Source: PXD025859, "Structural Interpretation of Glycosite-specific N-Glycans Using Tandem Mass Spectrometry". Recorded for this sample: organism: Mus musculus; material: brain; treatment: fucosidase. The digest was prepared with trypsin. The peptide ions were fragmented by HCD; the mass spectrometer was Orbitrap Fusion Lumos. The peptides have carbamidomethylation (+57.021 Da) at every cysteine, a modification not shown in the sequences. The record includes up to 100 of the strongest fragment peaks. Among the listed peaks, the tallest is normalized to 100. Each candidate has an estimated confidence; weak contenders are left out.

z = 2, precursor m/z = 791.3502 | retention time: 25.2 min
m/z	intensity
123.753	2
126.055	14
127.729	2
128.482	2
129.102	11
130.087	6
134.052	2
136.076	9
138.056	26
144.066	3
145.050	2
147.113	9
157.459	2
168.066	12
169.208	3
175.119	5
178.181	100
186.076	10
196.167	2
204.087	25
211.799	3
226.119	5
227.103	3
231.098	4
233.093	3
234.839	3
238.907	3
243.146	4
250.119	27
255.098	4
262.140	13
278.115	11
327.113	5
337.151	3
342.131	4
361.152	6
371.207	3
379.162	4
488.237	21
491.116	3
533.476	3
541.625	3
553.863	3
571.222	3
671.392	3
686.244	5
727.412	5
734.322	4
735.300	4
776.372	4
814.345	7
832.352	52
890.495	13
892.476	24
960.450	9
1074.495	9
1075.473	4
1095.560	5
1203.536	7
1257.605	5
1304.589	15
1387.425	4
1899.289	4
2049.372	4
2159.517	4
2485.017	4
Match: NYTENKPSCPEDK
Certainty: very high
Next best: none
PTMs: only the fixed ones
Precursor error: +5.2 ppm
Share of listed intensity explained: 40%
Protein match: FHF complex subunit HOOK interacting protein 2A (Fhip2a, Q8CDM8)
Species: Mus musculus
Order not fixed by the main ion series: S8-C9, P10-E11
Peak identities: y(1)-H2O (129.102), y(1)-NH3 (130.087), immonium Y (136.076), y(1) (147.113), a(2) (250.119), y(2) (262.140), b(2) (278.115), PED internal (342.131), b(3)-H2O (361.152), b(3) (379.162), y(4) (488.237), PSCPE internal (571.222), PSCPED internal (686.244), y(12) 2+ (734.322), y(6) (735.300), y(7)-H2O (814.345), y(7) (832.352), y(8) (960.450), y(9) (1074.495), y(10) (1203.536), y(11) (1304.589)